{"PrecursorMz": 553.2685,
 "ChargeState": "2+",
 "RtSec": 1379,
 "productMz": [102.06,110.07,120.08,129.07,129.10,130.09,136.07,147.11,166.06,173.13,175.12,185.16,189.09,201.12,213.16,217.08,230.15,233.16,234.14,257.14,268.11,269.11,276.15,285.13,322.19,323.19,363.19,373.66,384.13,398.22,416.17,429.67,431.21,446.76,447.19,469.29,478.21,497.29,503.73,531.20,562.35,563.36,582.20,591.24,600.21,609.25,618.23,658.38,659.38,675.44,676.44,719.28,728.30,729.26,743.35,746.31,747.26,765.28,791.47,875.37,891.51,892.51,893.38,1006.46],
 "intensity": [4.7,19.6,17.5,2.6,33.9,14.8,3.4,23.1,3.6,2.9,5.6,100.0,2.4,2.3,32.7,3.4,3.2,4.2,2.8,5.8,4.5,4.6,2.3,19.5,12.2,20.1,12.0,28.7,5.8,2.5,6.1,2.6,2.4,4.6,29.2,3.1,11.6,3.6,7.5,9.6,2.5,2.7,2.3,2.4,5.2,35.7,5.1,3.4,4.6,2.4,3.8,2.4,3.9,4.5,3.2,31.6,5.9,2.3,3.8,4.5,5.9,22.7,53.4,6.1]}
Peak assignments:
y1 147.11
y2 276.15
y3 363.19
y4 478.21
y5 609.25
y6 746.31
y6²⁺ 373.66
y7 893.38
y7²⁺ 447.19
y8 1006.46
y8²⁺ 503.73
b2 213.16
b4 497.29
b6 743.35
y1-H2O 129.10
y1-NH3 130.09
y5-H2O 591.24
y6-H2O 728.30
y7-H2O 875.37
a2 185.16
a4 469.29
int SE-CO 189.09
int SE 217.08
int FH-CO 257.14
int HM 269.11
int FH 285.13
int HMD 384.13
int IFH 398.22
int FHM 416.17
int FHMD 531.20
imm E 102.06
imm H 110.07
imm F 120.08
Peptide: VIFHMDSEK, 0.99
Chemical formula: C49H76N12O15S | Precursor mass error: -4.5 ppm | Share of listed intensity explained: 78% | Measured neutral mass: 1104.522 Da | Residues whose order the peaks leave open: none

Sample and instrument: Protease used: trypsin. Instrument for these spectra: Q Exactive HF-X.